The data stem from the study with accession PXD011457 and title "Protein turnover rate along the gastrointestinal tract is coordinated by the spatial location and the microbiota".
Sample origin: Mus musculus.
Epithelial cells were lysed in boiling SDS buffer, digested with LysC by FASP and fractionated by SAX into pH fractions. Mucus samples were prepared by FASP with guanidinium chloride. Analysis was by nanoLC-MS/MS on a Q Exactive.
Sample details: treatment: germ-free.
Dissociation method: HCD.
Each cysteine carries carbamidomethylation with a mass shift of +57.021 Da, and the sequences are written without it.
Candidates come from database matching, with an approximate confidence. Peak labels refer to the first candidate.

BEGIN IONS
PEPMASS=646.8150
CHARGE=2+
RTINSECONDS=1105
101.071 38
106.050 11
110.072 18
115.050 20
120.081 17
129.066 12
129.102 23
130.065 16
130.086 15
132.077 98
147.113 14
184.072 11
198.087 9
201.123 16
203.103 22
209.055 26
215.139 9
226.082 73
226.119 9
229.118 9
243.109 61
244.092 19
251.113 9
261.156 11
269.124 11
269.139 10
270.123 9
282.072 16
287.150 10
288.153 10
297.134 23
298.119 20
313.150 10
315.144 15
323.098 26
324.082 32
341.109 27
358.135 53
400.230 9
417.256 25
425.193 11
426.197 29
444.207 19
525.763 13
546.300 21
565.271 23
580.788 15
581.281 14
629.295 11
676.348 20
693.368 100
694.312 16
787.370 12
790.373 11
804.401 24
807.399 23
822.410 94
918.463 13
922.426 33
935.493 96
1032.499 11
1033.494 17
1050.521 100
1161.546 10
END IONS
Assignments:
  101.071 Q immonium
  120.081 F immonium
  129.102 y1-H2O
  130.086 y1-NH3
  147.113 y1
  201.123 internal DL-CO
  226.082 b2-NH3
  229.118 internal DL
  243.109 b2
  244.092 internal QD
  261.156 y2
  341.109 b3-NH3
  358.135 b3
  400.230 y3-NH3
  417.256 y3
  525.763 y8^2
  546.300 y4
  580.788 y9-H2O^2
  581.281 y9-NH3^2
  693.368 y5
  804.401 y6-H2O
  822.410 y6
  918.463 y7-NH3
  935.493 y7
  1033.494 y8-NH3
  1050.521 y8
  1161.546 y9-NH3
Plausible peptides:
- NQDLEFERNK, 0.99
PTMs: none; Mass error: -0.2 ppm; Matched intensity: 58%; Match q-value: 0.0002; Source protein: Cytoplasmic aconitate hydratase (Aco1, P28271)